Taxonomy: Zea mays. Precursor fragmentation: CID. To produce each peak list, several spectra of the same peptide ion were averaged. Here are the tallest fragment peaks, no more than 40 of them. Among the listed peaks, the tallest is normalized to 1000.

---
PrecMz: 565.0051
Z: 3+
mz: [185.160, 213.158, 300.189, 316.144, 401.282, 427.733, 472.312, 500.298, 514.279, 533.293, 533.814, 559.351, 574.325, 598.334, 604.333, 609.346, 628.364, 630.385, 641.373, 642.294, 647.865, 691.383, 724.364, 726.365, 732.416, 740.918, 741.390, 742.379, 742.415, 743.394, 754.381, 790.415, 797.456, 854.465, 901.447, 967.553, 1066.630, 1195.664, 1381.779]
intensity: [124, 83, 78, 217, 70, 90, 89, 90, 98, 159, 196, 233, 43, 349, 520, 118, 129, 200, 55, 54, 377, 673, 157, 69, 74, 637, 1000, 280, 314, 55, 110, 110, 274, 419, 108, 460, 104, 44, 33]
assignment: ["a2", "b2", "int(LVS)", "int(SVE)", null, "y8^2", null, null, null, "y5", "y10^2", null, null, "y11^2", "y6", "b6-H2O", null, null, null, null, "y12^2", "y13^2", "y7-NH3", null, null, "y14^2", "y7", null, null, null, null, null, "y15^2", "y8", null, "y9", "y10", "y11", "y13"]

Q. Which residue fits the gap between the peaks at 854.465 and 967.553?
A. Subtraction gives 113.088, which matches the residue mass of leucine or isoleucine (L/I) (113.084).

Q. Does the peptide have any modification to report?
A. No, nothing to report.

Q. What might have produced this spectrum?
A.
#1 VLVSVEVLLHATSVAR 99%

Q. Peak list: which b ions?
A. b2.

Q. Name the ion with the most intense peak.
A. m/z: 741.390 | Ion: y7 | Description: the last 7 residues (HATSVAR), charge 1+

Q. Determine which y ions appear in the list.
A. y5, y6, y7, y8, y9, y10, y11, y12, y13, y14 and y15.